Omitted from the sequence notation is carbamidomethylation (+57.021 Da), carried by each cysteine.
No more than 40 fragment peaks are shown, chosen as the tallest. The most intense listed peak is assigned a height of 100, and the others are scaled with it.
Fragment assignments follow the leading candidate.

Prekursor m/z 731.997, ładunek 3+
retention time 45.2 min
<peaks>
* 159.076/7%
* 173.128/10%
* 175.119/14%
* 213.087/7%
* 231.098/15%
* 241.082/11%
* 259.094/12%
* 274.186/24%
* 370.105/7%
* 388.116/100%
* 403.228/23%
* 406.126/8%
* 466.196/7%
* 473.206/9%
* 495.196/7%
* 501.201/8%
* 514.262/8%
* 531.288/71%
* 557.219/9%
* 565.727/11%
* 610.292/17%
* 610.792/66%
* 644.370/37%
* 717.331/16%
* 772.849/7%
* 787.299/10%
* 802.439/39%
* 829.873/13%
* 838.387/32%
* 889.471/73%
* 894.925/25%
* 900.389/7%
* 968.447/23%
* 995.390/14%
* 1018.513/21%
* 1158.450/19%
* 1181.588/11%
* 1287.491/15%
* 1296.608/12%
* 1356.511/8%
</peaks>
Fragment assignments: 175.12 y1+ +R, 274.19 y2+ +V, 403.23 y3+ +E, 531.29 y4+ +Q, 644.37 y5+ +L, 802.44 y7+ +AS, 889.47 y8+ +S, 1018.51 y9+ +E, 1181.59 y10+ +Y, 1296.61 y11+ +D, 717.33 y12++ +H, 838.39 y14++ +NQ, 894.93 y15++ +L, 968.45 y16++ +M[Oxidation], 259.09 b2+ +EE, 406.13 b3+ +M[Oxidation], 514.26 y4-NH3+, 772.85 y13-NH3++, 829.87 y14-NH3++, 241.08 b2-H2O+, 388.12 b3-H2O+, 501.20 b4-H2O+, 995.39 b8-H2O+, 1158.45 b9-H2O+, 1287.49 b10-H2O+, 231.10 a2+, 159.08 int(SA), 495.20 int(NQHD)
Ranked matches:
  EEM[Oxidation]LNQHDYESASLQEVR [99%]
Modifications: oxidation on M3; Calculated mass: 2192.9644 Da; Backbone bonds with an ion: 14 of 17; Species: Mus musculus; Neutral mass: 2192.969 Da

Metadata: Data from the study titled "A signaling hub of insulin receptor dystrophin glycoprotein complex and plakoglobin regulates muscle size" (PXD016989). Species: Mus musculus. Sample details: extract: anion exchange (Resource Q) protein complex fraction, SDS-PAGE lane in-gel digest. Enzyme used for proteolysis: trypsin. The measurements used Q Exactive as the mass spectrometer and HCD for fragmentation.